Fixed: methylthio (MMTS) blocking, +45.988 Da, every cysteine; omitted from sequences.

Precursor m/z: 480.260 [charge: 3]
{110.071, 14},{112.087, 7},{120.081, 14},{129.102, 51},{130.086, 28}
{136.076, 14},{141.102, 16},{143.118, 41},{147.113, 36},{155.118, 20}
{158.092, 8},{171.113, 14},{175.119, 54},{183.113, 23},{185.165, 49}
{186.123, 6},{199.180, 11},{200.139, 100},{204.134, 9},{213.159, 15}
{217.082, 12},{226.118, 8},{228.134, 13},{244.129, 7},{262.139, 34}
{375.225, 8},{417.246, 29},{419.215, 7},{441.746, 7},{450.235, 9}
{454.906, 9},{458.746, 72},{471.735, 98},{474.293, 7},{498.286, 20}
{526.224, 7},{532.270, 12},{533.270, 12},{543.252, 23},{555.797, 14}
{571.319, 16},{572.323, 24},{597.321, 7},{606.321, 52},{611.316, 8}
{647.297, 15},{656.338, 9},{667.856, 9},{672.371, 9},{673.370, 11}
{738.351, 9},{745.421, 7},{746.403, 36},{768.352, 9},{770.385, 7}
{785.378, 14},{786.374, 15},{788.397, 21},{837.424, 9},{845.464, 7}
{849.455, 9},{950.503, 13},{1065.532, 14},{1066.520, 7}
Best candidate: NITDLHRDVIDK
Confidence in the match: 99%
PTMs: none
Monoisotopic mass: 1437.7576 Da
Share of listed intensity explained: 32%
Source protein: Isoleucine--tRNA ligase, cytoplasmic (ILS1, P09436)
Organism: Saccharomyces cerevisiae
Measured neutral mass: 1437.758 Da
Peak assignments: 110.071: H immonium, 112.087: R-NH3 immonium, 129.102: y1-H2O, 130.086: y1-NH3, 147.113: y1, 200.139: a2, 228.134: b2, 244.129: y2-H2O, 262.139: y2, 375.225: y3, 441.746: y7++, 474.293: y4, 498.286: y8++, 555.797: y9++, 597.321: y10-H2O++, 606.321: y10++, 745.421: y6

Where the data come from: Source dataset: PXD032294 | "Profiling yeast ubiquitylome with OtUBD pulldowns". Sample from Saccharomyces cerevisiae. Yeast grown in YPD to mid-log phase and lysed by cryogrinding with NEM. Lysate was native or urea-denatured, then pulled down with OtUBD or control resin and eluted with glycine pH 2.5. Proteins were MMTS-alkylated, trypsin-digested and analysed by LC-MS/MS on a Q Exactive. Sample conditions: material: whole cell lysate, affinity pulldown eluate; medium: YPD; time: mid-exponential phase. Enzymatic digestion was performed using trypsin. Instrument of acquisition: Q Exactive.